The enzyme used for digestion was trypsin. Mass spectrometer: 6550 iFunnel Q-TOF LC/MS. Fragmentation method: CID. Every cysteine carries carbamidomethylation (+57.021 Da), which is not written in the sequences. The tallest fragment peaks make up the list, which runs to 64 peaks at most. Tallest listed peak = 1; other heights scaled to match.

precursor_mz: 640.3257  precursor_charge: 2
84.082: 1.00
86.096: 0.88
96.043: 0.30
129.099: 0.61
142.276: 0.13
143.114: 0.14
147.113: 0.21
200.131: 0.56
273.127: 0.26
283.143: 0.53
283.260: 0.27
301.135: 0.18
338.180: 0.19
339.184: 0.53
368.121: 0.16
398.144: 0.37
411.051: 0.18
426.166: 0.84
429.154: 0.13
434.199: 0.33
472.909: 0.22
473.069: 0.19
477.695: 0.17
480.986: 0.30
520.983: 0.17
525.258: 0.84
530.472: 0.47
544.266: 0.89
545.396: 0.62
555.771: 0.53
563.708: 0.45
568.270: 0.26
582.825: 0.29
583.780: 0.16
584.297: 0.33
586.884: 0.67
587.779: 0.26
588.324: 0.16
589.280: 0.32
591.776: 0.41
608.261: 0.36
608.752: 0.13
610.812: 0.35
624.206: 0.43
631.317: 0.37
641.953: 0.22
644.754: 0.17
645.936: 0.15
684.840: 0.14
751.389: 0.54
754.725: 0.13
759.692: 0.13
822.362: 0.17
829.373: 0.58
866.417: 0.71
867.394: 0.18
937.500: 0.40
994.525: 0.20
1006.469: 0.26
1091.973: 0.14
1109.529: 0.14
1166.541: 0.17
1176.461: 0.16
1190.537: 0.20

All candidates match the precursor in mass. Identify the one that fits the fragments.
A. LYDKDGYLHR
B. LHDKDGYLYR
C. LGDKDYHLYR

Candidate C. b and y ions matched to peaks: 3 for A, 4 for B and 9 for C.

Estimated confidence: 99%
Ions assigned: 84.082 is Imm-K-NH3 | 544.266 is b9-H2O++ | 86.096 is Imm-L/I | 866.417 is y6 | 829.373 is b7 | 751.389 is y5 | 631.317 is precursor-H2O++ | 994.525 is y7 | 338.180 is y2 | 1166.541 is y9 | 588.324 is y4 | 583.780 is y9++ | 143.114 is a2 | 1109.529 is y8